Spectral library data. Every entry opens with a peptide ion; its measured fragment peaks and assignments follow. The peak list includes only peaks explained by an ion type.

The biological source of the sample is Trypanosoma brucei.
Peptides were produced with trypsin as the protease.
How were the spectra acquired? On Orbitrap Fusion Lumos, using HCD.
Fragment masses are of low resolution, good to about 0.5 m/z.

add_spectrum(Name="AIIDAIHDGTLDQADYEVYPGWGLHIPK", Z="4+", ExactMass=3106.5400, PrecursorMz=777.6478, peakList={
    157.35: (100, "a2"),
    185.34: (36, "b2"),
    244.37: (51, "y2"),
    298.36: (9, "b3"),
    357.41: (8, "y3"),
    413.36: (8, "b4"),
    494.35: (12, "y4"),
    502.98: (30, "y9++"),
    584.64: (13, "y10++"),
    607.46: (10, "y5"),
    664.57: (20, "y6"),
    850.67: (9, "y7"),
    907.67: (15, "y8"),
    908.65: (9, "y8 isotope"),
    1004.74: (72, "y9"),
    1005.71: (43, "y9 isotope"),
    1167.73: (23, "y10"),
    1168.69: (17, "y10 isotope"),
    1235.68: (11, "b12"),
    1266.78: (10, "y11")
})
Confidence: confident, 99%

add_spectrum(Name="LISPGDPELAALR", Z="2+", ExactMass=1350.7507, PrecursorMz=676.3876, peakList={
    157.14: (11, "y1-H2O"),
    175.15: (13, "y1"),
    199.24: (38, "a2"),
    227.22: (26, "b2"),
    270.20: (27, "y2-H2O"),
    288.22: (5, "y2"),
    314.27: (7, "b3"),
    359.28: (5, "y3"),
    383.29: (5, "a4"),
    385.41: (17, "y7++"),
    430.31: (10, "y4"),
    519.97: (32, "y10++"),
    543.41: (13, "y5"),
    563.47: (8, "y11++"),
    672.45: (5, "y6"),
    769.57: (100, "y7"),
    770.52: (35, "y7 isotope"),
    884.57: (8, "y8"),
    941.59: (18, "y9"),
    942.60: (10, "y9 isotope"),
    1038.63: (22, "y10"),
    1039.62: (11, "y10 isotope"),
    1108.63: (6, "y11-NH3"),
    1125.67: (22, "y11"),
    1126.66: (12, "y11 isotope")
})
Confidence: confident, 99%